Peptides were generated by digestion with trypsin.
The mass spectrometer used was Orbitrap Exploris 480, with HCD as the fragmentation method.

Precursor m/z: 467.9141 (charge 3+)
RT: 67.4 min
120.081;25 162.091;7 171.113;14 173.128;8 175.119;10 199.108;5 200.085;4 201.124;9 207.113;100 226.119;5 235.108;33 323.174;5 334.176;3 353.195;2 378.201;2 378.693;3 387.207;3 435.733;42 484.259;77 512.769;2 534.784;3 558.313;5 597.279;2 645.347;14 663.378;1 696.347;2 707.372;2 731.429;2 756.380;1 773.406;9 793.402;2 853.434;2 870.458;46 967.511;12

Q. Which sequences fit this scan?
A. SFVTPPQSHFVR [very high]

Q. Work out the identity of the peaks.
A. 120.08 is imm(F), 171.11 is internal TP-CO, 173.13 is internal VT-CO, 175.12 is y1, 199.11 is internal TP, 201.12 is internal VT, 207.11 is a2, 226.12 is internal PQ, 235.11 is b2, 323.17 is y5^2, 334.18 is b3, 378.20 is y6-H2O^2, 378.69 is y6-NH3^2, 387.21 is y6^2, 435.73 is y7^2, 484.26 is y8^2, 534.78 is y9^2, 558.31 is y4, 597.28 is internal PQSHF, 645.35 is y5, 696.35 is internal PQSHFV, 756.38 is y6-NH3, 773.41 is y6, 853.43 is y7-NH3, 870.46 is y7, 967.51 is y8

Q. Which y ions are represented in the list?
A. y1, y4, y5, y6, y7, y8 and y9.

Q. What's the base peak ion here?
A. You are looking at a2 at m/z 207.113, which corresponds to the first 2 residues (SF), charge 1+, minus CO.

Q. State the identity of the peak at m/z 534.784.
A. m/z 534.784 is labelled y9^2, which refers to the last 9 residues (TPPQSHFVR), charge 2+.

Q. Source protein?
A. RecQ-like DNA helicase BLM (BLM, P54132), residues 168 to 179.